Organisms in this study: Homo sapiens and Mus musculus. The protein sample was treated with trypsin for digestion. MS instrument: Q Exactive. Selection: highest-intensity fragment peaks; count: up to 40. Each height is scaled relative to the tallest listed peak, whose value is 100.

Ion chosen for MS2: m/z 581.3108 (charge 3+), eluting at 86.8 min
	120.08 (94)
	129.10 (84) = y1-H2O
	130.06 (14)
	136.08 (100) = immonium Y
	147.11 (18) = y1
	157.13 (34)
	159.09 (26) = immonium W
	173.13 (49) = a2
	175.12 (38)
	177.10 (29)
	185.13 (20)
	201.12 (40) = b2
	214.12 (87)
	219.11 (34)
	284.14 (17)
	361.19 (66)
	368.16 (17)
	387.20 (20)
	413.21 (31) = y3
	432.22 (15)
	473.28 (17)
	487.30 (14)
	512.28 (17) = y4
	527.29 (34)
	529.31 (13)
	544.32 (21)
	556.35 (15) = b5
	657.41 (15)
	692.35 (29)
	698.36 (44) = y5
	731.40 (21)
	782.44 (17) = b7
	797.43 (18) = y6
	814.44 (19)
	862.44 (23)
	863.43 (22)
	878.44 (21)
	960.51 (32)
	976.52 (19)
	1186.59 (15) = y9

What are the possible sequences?
LSLKNPEYVWVHEK (prob. 90%)

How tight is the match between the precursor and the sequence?
The theoretical m/z is 581.3139, which gives an error of -5.4 ppm.